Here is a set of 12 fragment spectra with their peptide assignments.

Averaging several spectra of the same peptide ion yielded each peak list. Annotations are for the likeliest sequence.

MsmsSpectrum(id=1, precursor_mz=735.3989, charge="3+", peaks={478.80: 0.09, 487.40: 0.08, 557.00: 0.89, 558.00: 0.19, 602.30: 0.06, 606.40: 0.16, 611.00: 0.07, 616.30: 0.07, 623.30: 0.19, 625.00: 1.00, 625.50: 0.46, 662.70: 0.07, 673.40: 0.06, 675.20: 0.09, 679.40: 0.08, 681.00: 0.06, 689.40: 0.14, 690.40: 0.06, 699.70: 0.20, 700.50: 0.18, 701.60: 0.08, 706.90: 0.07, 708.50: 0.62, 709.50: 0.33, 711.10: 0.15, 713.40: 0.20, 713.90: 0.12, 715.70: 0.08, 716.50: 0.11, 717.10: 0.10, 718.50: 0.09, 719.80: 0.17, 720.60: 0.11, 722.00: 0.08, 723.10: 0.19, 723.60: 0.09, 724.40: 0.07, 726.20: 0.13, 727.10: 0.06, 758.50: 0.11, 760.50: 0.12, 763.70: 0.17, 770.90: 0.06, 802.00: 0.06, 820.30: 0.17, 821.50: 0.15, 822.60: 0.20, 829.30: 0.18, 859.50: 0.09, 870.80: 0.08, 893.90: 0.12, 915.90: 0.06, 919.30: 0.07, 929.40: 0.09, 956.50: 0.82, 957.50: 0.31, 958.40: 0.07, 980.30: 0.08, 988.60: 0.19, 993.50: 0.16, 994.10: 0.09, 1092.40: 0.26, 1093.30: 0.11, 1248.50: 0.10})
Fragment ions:
487.40: y4
602.30: y5
689.40: y6
760.50: y7
859.50: y8
956.50: y9
478.80: y9^2
557.00: y10^2
606.40: y11^2
719.80: y13^2
763.70: y14^2
820.30: y15^2
893.90: y16^2
929.40: y17^2
679.40: b6
1092.40: b10
1248.50: b11
625.00: b11^2
673.40: b12^2
723.10: b13^2
758.50: b14^2
802.00: b15^2
915.90: b17^2
980.30: b18^2
713.90: b13-18^2
993.50: b9 or y18^2
690.40: y6 iso1
957.50: y9 iso1
1093.30: b10 iso1
Best hit: AFEAFLSNIVRPVASDIQAR
Estimated confidence: very strong

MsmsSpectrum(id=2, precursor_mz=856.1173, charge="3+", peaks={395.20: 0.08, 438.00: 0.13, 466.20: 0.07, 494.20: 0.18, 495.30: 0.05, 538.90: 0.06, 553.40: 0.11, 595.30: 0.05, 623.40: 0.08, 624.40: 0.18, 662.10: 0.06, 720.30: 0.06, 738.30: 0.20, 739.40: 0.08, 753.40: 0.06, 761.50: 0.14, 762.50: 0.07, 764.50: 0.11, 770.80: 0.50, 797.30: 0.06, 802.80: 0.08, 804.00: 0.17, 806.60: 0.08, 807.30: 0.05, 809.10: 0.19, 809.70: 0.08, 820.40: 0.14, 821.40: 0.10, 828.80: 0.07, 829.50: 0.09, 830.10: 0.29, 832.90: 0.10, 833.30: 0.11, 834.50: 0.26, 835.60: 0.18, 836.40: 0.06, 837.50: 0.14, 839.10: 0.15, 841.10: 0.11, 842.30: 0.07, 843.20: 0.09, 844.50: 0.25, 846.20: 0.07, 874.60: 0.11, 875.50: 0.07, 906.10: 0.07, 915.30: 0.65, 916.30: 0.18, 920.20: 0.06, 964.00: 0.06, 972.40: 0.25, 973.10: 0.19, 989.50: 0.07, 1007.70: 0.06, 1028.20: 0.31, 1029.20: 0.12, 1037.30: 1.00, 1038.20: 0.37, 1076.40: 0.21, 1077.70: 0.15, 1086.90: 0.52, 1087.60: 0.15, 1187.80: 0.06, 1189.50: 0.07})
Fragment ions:
553.40: y4
624.40: y5
761.50: y6
874.60: y7
438.00: y7^2
989.50: y8
915.30: y17^2
1037.30: y19^2
1086.90: y20^2
770.80: y21^3
395.20: b4
494.20: b5
623.40: b6
738.30: b7
1189.50: b12
1007.70: b20^2
906.10: y17-18^2
1028.20: y19-18^2
1077.70: y20-18^2
720.30: b7-18
833.30: b8-18
466.20: a5
1076.40: b11 or b21^2
739.40: b7 iso1
762.50: y6 iso1
875.50: y7 iso1
Best hit: AADHVEDLPGALSTLSDLHAHKLR
Estimated confidence: very strong

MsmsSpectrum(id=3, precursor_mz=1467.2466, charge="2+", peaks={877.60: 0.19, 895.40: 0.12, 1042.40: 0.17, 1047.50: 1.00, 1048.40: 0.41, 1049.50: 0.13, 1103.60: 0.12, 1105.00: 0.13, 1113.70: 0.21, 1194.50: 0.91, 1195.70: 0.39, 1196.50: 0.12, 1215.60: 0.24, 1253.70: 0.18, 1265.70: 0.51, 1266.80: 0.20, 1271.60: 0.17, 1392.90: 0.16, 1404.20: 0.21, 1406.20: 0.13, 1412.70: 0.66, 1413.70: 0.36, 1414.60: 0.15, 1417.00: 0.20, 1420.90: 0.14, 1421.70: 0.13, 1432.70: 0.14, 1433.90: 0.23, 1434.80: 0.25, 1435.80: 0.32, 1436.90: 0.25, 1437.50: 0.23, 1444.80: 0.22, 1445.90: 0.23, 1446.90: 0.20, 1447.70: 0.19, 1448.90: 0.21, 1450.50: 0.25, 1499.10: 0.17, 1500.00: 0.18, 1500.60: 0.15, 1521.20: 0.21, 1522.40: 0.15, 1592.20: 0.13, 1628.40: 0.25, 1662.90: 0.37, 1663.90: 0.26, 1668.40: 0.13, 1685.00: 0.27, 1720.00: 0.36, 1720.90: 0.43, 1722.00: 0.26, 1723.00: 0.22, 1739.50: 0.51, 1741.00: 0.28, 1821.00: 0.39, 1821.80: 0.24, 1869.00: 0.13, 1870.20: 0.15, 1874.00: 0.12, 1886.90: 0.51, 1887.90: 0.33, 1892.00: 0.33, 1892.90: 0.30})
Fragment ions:
1047.50: y9
1194.50: y10
1265.70: y11
1412.70: y12
1500.00: y13
1662.90: y14
1720.00: y15
1821.00: y16
1892.00: y17
895.40: b8
1042.40: b9
1113.70: b10
1271.60: b12
1434.80: b13
1886.90: b17
1874.00: y17-18
877.60: b8-18
1253.70: b12-18
1869.00: b17-18
1048.40: y9 iso1
1195.70: y10 iso1
1266.80: y11 iso1
1413.70: y12 iso1
1663.90: y14 iso1
1720.90: y15 iso1
1821.80: y16 iso1
1870.20: b17-18 iso1
1887.90: b17 iso1
1892.90: y17 iso1
Best hit: EEPIDVIVFATGYSFAFPFLDESIVK
Estimated confidence: strong

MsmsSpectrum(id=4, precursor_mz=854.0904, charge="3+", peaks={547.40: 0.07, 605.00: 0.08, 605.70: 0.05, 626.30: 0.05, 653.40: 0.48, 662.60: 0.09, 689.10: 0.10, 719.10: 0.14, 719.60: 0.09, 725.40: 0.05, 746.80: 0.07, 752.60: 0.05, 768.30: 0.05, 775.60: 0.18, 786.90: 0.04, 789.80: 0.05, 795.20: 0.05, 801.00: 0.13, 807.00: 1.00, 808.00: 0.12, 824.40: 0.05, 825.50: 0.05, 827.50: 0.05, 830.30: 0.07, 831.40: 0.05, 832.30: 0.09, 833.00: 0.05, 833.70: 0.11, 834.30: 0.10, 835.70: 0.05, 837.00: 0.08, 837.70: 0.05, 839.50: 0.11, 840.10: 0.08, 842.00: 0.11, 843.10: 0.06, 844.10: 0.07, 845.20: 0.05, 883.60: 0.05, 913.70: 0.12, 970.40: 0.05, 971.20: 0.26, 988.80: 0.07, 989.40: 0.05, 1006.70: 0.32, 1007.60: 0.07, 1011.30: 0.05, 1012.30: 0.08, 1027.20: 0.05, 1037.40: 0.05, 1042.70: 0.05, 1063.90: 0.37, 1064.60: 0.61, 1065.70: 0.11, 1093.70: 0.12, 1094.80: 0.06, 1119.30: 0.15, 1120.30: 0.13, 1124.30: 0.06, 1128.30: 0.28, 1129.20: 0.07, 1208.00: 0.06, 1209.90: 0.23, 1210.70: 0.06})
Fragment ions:
626.30: y6
1093.70: y11
605.00: y12^2
662.60: y13^2
719.10: y14^2
775.60: y15^2
913.70: y17^2
971.20: y18^2
1006.70: y19^2
1063.90: y20^2
1128.30: y21^2
1209.90: y22^2
807.00: y22^3
1011.30: b9
839.50: b15^2
653.40: y13-18^2
1119.30: y21-18^2
1094.80: y11 iso1
Best hit: AAYQDADIYILDDPLSAVDAHVGK
Estimated confidence: very strong

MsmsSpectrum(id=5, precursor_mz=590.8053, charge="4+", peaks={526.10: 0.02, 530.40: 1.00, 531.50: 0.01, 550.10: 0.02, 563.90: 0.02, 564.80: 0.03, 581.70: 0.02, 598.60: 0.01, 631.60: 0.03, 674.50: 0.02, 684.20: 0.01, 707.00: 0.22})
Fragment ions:
564.80: y14^3
707.00: y18^3
Best hit: ELPEVTNSVLHEINTWVSHR
Estimated confidence: strong

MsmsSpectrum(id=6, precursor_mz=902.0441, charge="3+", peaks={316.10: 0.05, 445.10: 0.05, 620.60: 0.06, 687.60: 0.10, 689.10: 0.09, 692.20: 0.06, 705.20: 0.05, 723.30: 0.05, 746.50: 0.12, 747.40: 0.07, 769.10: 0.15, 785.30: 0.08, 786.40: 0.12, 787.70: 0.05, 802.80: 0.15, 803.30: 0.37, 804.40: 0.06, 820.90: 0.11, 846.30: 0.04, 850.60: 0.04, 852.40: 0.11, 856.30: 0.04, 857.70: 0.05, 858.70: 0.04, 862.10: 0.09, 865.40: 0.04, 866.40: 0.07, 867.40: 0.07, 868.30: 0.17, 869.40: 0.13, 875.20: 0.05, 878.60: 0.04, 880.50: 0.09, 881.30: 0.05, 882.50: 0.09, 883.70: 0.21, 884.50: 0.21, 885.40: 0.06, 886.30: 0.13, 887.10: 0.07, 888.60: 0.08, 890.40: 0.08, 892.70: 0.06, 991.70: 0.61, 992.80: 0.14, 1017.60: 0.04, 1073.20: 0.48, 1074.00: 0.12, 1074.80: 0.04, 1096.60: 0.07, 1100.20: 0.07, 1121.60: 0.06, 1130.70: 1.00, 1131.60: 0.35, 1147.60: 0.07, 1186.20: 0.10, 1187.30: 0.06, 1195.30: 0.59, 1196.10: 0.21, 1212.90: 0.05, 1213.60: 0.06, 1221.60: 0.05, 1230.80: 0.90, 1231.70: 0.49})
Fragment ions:
689.10: y11^2
746.50: y12^2
803.30: y13^2
852.40: y14^2
991.70: y16^2
1073.20: y17^2
1130.70: y18^2
1195.30: y19^2
1230.80: y20^2
820.90: y20^3
316.10: b3
445.10: b4
723.30: b6
886.30: b7
1186.20: y19-18^2
705.20: b6-18
868.30: b7-18
Best hit: DEAEDYYDVIDHPMDFQTMQNK
Estimated confidence: very strong

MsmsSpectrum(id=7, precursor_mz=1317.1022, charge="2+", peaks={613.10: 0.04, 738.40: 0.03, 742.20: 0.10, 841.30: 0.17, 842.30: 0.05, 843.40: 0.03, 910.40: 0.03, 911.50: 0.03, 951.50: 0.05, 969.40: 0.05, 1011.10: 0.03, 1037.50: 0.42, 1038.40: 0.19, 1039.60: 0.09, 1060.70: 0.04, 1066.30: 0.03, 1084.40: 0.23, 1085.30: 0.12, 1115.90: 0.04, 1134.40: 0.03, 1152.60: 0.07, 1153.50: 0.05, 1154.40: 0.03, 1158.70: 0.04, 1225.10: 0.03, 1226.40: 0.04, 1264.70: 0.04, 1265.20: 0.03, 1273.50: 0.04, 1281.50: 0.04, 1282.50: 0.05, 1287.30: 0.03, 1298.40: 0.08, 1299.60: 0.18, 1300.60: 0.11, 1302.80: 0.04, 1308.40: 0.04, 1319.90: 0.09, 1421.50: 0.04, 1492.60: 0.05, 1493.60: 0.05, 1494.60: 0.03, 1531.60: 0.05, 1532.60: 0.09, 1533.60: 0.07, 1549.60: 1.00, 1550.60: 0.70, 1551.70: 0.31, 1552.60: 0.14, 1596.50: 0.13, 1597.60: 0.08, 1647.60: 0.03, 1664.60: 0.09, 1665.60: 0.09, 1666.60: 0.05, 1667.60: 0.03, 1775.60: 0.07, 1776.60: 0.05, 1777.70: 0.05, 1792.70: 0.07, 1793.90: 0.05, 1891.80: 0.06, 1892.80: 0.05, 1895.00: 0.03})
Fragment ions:
1037.50: y9
1281.50: y11
1492.60: y13
1549.60: y14
1664.60: y15
1792.70: y16
1891.80: y17
1011.10: y18^2
1225.10: y22^2
613.10: b6
742.20: b7
841.30: b8
969.40: b9
1084.40: b10
1596.50: b15
1134.40: y10-18
1531.60: y14-18
1532.60: y14-17
1647.60: y15-17
1775.60: y16-17
951.50: b9-18
842.30: b8 iso1
1038.40: y9 iso1
1085.30: b10 iso1
1493.60: y13 iso1
1533.60: y14-17 iso1
1550.60: y14 iso1
1597.60: b15 iso1
1665.60: y15 iso1
1776.60: y16-17 iso1
1892.80: y17 iso1
Best hit: ALAEEVEVQDGPNEDGNMFMRPGK
Estimated confidence: strong

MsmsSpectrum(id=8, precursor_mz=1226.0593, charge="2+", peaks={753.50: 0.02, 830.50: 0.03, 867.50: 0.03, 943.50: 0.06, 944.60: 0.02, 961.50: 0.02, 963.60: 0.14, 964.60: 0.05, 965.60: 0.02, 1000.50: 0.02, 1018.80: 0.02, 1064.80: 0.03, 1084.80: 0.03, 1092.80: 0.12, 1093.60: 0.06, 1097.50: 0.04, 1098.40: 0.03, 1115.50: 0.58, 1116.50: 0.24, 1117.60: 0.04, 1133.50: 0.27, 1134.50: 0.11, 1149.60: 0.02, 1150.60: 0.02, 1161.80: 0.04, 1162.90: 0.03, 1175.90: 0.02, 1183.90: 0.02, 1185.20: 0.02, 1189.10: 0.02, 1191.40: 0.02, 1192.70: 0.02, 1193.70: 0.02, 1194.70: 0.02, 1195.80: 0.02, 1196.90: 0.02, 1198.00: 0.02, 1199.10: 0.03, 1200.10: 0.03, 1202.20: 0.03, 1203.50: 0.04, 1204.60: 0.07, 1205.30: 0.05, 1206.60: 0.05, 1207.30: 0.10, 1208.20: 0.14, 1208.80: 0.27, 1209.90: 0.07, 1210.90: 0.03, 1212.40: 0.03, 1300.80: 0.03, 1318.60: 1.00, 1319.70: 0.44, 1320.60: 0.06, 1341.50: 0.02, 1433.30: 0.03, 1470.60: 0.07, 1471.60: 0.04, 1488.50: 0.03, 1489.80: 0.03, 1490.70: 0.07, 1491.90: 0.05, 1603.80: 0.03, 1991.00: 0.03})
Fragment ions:
753.50: y6
963.60: y8
1092.80: y9
1318.60: y11
1490.70: y13
1603.80: y14
1991.00: y17
1161.80: y20^2
961.50: b8
1133.50: b10
1488.50: b13
1203.50: y10-18
1204.60: y10-17
1300.80: y11-18
830.50: b7-18
1000.50: b9-18
1115.50: b10-18
1212.40: b11-18
1341.50: b12-18
1470.60: b13-18
964.60: y8 iso1
1134.50: b10 iso1
1319.70: y11 iso1
Best hit: EHGHSNWLGDPEEPLTGFSWR
Estimated confidence: very strong

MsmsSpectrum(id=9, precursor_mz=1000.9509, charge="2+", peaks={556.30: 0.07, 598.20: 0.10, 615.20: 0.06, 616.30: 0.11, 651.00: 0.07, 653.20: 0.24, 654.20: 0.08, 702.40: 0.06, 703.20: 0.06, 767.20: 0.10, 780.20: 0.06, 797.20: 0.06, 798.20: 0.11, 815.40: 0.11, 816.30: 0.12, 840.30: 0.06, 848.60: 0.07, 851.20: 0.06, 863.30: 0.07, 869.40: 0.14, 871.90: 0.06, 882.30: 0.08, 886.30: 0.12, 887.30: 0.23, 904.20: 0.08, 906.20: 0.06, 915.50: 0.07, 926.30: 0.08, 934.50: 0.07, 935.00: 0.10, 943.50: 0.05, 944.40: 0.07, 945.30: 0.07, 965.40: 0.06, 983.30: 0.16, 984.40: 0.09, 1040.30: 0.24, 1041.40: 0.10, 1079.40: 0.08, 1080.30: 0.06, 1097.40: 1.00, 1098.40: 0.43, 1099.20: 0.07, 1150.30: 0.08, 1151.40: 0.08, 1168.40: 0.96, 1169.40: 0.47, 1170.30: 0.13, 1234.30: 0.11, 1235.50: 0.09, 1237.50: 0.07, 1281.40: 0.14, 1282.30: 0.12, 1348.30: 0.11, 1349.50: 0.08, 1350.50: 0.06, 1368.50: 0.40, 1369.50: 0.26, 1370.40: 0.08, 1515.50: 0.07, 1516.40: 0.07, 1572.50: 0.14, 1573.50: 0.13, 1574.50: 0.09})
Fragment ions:
556.30: y5
653.20: y6
767.20: y7
882.30: y8
983.30: y9
1040.30: y10
1097.40: y11
1168.40: y12
1281.40: y13
1368.50: y14
1515.50: y15
1572.50: y16
871.90: y18^2
915.50: y19^2
904.20: b10
965.40: y9-18
1079.40: y11-18
1150.30: y12-18
615.20: b7-18
616.30: b7-17
703.20: b8-17
815.40: b9-18
816.30: b9-17
886.30: b10-18
887.30: b10-17
943.50: b11-18
944.40: b11-17
654.20: y6 iso1
984.40: y9 iso1
1041.40: y10 iso1
1098.40: y11 iso1
1169.40: y12 iso1
1282.30: y13 iso1
1369.50: y14 iso1
1516.40: y15 iso1
1573.50: y16 iso1
Best hit: GNSGLGFSIAGGTDNPHIGDD
Estimated confidence: very strong

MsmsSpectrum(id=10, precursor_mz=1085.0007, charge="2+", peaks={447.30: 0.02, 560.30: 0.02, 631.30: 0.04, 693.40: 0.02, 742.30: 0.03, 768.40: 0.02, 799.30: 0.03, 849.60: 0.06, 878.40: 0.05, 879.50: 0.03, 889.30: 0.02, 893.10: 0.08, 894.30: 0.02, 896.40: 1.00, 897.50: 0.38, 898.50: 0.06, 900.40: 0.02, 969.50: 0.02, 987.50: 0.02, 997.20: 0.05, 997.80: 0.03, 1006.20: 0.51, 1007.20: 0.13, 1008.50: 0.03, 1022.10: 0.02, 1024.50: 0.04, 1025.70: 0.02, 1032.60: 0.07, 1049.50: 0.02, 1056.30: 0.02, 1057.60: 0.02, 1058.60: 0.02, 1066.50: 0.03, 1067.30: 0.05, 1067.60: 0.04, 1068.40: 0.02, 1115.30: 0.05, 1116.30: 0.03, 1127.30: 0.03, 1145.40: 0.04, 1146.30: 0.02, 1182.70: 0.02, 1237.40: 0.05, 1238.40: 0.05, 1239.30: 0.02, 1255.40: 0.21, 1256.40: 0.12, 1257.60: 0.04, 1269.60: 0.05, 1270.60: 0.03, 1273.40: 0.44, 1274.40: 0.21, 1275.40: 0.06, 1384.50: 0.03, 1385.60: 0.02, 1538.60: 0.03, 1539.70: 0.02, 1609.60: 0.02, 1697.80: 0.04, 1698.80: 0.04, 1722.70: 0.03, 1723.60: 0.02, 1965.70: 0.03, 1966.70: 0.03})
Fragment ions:
560.30: y5
631.30: y6
799.30: y8
896.40: y9
1024.50: y10
1269.60: y13
1384.50: y14
1697.80: y17
849.60: y17^2
893.10: y18^2
1006.20: y20^2
900.40: b9
987.50: b10
1145.40: b12
1273.40: b13
1538.60: b16
1609.60: b17
1722.70: b18
1965.70: b20
878.40: y9-18
1056.30: b11-18
1255.40: b13-18
897.50: y9 iso1
1025.70: y10 iso1
1146.30: b12 iso1
1256.40: b13-18 iso1
1270.60: y13 iso1
1274.40: b13 iso1
1385.60: y14 iso1
1539.70: b16 iso1
1698.80: y17 iso1
1723.60: b18 iso1
1966.70: b20 iso1
Best hit: ASPESPSEDSSAQPPAAIQDGK
Estimated confidence: very strong

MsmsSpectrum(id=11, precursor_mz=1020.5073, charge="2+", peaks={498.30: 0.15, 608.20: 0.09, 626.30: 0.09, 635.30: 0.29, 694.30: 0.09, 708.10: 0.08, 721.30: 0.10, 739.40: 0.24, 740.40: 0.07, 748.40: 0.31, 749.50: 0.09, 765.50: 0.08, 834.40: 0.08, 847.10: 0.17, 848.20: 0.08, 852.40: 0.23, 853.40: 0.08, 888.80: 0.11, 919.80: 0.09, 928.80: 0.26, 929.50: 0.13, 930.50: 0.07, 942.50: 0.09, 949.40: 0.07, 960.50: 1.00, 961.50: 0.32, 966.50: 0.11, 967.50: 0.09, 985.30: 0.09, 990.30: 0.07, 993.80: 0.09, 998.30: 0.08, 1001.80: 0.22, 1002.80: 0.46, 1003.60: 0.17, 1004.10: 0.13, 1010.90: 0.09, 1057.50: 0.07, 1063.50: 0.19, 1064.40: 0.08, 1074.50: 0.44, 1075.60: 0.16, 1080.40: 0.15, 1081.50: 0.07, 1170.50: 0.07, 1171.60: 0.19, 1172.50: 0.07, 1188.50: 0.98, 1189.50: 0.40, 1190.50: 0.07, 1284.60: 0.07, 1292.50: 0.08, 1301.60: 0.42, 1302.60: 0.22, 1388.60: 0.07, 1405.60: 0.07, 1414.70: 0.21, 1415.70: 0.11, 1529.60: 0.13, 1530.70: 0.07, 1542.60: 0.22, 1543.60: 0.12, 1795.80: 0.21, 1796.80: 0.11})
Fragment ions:
498.30: y4
635.30: y5
748.40: y6
960.50: y8
1074.50: y9
1188.50: y10
1301.60: y11
1414.70: y12
708.10: y12^2
1529.60: y13
765.50: y13^2
847.10: y14^2
985.30: y16^2
626.30: b5
739.40: b6
852.40: b7
966.50: b8
1080.40: b9
1292.50: b11
1405.60: b12
1542.60: b13
942.50: y8-18
1057.50: y9-17
1170.50: y10-18
1171.60: y10-17
1284.60: y11-17
608.20: b5-18
721.30: b6-18
834.40: b7-18
949.40: b8-17
1063.50: b9-17
1388.60: b12-17
740.40: b6 iso1
749.50: y6 iso1
853.40: b7 iso1
961.50: y8 iso1
1064.40: b9-17 iso1
1075.60: y9 iso1
1081.50: b9 iso1
1172.50: y10-17 iso1
1189.50: y10 iso1
1302.60: y11 iso1
1415.70: y12 iso1
1530.70: y13 iso1
1543.60: b13 iso1
Best hit: ALYYDLINNPDIHSTYK
Estimated confidence: very strong

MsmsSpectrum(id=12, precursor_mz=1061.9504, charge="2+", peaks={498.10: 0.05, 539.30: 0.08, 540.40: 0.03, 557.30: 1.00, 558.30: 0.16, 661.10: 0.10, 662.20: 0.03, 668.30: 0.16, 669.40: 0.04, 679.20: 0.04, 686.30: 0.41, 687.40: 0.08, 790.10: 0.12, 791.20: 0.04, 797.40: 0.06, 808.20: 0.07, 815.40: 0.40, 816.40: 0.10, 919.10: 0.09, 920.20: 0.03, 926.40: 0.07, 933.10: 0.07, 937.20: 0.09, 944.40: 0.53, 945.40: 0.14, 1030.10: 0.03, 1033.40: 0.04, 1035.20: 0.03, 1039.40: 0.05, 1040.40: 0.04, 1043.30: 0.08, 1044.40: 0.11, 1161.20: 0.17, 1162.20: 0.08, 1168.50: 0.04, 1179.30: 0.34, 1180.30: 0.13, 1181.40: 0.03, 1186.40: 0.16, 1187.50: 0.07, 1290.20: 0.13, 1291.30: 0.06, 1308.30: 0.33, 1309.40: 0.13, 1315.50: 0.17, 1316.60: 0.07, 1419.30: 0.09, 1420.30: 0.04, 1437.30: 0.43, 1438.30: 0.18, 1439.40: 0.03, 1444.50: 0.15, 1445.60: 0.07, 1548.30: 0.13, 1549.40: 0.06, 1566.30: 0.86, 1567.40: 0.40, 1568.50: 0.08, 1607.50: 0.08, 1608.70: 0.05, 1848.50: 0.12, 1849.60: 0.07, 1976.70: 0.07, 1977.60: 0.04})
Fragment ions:
557.30: y6
686.30: y7
815.40: y8
944.40: y9
1186.40: y11
1315.50: y12
1444.50: y13
1607.50: y14
933.10: y16^2
679.20: b5
808.20: b6
937.20: b7
1179.30: b9
1308.30: b10
1437.30: b11
1566.30: b12
1848.50: b15
539.30: y6-18
668.30: y7-18
797.40: y8-18
926.40: y9-18
1039.40: y10-18
1168.50: y11-18
498.10: b4-18
661.10: b5-18
790.10: b6-18
919.10: b7-18
1161.20: b9-18
1290.20: b10-18
1419.30: b11-18
1548.30: b12-18
540.40: y6-18 iso1
558.30: y6 iso1
669.40: y7-18 iso1
687.40: y7 iso1
816.40: y8 iso1
945.40: y9 iso1
1180.30: b9 iso1
1187.50: y11 iso1
1309.40: b10 iso1
1316.60: y12 iso1
1438.30: b11 iso1
1445.60: y13 iso1
1567.40: b12 iso1
1608.70: y14 iso1
1849.60: b15 iso1
Best hit: EEQEYEEELEEEPGQGAK
Estimated confidence: very strong

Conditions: Origin (species): Rattus norvegicus. Fragmentation was done with CID. Fragment masses are of low resolution, good to about 0.5 m/z.